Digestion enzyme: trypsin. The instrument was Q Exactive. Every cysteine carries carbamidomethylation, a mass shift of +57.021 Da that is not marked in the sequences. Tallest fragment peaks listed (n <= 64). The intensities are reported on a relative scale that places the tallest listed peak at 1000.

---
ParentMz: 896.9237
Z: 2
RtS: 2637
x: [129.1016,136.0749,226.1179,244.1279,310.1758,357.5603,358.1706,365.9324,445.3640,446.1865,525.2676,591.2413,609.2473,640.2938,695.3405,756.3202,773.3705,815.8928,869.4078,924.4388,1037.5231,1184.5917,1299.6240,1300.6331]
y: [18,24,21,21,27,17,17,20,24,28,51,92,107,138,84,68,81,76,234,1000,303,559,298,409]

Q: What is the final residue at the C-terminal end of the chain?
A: It is lysine (K).

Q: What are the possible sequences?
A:
1. YSDKDFLGNIDNTYK - almost certain

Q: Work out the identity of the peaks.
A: y1-18 129.1016 | imm(Y) 136.0749 | int(DK) 244.1279 | y2 310.1758 | int(SDKD) 446.1865 | y4 525.2676 | b5-18 591.2413 | b5 609.2473 | y5 640.2938 | b6 756.3202 | b7 869.4078 | y8 924.4388 | y9 1037.5231 | y10 1184.5917 | y11 1299.6240 | y11 isotope 1300.6331

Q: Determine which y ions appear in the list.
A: y2, y4, y5, y8, y9, y10 and y11.

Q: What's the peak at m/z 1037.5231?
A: Peak m/z 1037.5231 -> y9: the last 9 residues (LGNIDNTYK), charge 1+.

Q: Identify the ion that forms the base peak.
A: m/z 924.4388: y8, the last 8 residues (GNIDNTYK), charge 1+.

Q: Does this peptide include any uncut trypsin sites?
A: After K4; 1 in total.